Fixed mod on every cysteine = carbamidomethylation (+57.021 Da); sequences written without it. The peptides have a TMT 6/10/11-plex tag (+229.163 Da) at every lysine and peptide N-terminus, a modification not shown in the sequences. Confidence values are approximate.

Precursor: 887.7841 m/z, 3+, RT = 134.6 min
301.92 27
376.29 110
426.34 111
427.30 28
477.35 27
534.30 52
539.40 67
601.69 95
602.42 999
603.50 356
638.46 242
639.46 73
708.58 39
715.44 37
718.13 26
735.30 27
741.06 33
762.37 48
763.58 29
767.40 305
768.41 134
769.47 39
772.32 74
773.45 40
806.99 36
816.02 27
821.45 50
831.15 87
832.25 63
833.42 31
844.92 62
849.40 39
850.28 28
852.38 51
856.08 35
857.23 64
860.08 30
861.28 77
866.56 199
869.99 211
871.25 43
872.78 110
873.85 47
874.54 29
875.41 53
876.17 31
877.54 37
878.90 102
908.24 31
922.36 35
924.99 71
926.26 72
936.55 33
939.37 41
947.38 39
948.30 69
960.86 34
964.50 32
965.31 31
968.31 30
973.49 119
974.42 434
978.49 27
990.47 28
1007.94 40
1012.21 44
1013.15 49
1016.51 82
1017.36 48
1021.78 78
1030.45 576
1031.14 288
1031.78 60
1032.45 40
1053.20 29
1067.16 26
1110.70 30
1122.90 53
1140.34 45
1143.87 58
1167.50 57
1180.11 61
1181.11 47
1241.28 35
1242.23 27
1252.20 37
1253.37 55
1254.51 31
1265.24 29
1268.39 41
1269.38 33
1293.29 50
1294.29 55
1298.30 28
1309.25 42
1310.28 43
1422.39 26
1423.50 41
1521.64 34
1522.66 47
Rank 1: PVIVEPM[Oxidation]EQFDDEDGLPEK
Confidence in the match: 0.80
Could also be: PVIVEP[Oxidation]MEQFDDEDGLPEK - 0.20
Source protein: Paraspeckle component 1 (PSPC1, Q8WXF1)
Protein positions: 229-247
Taxon: Homo sapiens
Neutral mass: 2660.330 Da
Ions assigned, taking the likeliest candidate: y1 376.29 | b2 426.34 | b2 iso1 427.30 | b3 539.40 | y3 602.42 | y3 iso1 603.50 | b4 638.46 | b4 iso1 639.46 | y4 715.44 | b5 767.40 | b5 iso1 768.41 | b13-H2O²⁺ 878.90 | b15²⁺ 974.42 | y7 1016.51 | y7 iso1 1017.36 | b16²⁺ 1030.45 | y11 1521.64

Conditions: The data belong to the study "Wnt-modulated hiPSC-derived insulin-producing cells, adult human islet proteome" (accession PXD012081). Sampled organism(s): Homo sapiens. Sample conditions: run type: fraction series; material: hiPSC-derived pancreatic endocrine cells and adult pancreatic islets (mixed in TMT pool); extract: basic pH reversed-phase peptide fraction. The protease here was trypsin. Instrument: Orbitrap Fusion, CID. Fragment masses are of low resolution, good to about 0.5 m/z.